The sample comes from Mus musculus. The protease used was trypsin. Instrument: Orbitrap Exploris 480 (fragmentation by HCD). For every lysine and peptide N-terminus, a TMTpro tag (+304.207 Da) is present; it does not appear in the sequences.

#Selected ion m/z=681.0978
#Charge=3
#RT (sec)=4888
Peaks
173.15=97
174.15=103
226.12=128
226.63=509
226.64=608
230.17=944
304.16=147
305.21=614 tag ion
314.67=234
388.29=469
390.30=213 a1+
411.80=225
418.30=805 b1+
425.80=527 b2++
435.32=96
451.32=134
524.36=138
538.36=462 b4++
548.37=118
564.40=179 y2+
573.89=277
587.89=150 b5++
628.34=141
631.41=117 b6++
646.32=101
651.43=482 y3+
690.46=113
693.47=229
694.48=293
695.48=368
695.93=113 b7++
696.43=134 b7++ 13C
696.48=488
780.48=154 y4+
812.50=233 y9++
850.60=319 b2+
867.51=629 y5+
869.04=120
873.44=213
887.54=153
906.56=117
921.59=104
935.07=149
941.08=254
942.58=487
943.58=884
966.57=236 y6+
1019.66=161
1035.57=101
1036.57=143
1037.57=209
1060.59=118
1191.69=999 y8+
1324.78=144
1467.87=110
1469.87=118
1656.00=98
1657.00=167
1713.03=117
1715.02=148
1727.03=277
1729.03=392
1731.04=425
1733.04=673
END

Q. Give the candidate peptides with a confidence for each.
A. LKPQVSESKL
Estimated probability: 99%
Close rivals: n/a